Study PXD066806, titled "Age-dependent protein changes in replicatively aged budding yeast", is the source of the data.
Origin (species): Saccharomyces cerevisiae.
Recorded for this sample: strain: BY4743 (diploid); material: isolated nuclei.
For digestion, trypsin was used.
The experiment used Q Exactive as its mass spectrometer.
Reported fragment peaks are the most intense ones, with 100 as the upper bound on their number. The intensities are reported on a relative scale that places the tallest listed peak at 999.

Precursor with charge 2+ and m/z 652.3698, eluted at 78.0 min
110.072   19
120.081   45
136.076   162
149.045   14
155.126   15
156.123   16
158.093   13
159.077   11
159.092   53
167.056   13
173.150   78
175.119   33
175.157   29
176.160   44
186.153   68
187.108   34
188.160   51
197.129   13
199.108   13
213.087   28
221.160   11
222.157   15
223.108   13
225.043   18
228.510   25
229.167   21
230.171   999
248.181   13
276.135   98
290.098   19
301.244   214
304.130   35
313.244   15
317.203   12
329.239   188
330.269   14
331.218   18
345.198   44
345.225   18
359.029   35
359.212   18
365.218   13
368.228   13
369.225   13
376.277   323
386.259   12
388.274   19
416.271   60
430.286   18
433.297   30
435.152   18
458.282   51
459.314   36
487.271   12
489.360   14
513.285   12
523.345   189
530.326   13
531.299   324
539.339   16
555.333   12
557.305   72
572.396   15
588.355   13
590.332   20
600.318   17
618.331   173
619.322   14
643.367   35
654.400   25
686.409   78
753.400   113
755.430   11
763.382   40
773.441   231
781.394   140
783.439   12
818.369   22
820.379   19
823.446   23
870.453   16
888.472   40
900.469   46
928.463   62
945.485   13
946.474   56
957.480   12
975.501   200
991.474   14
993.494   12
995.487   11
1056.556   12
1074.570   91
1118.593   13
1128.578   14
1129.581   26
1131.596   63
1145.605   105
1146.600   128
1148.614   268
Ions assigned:
376.277 y1+
523.345 y2+
686.409 y3+
773.441 y4+
888.472 y5+
975.501 y6+
329.239 b1+
416.271 b2+
531.299 b3+
618.331 b4+
781.394 b5+
928.463 b6+
755.430 y4-H2O+
870.453 y5-H2O+
513.285 b3-H2O+
600.318 b4-H2O+
763.382 b5-H2O+
301.244 a1+
388.274 a2+
590.332 a4+
753.400 a5+
900.469 a6+
643.367 precursor-H2O++
290.098 int SDS
120.081 immonium F
136.076 immonium Y
230.171 intact tag
Candidate sequences:
1) (tmt)-VSDSYFK(tmt), 99%
Elemental formula: C55[13C]8H96N10[15N]2O17; Calculated mass: 1302.7225 Da; Error: +1.9 ppm; Matched intensity: 62%; Organism: Saccharomyces cerevisiae; Neutral mass: 1302.725 Da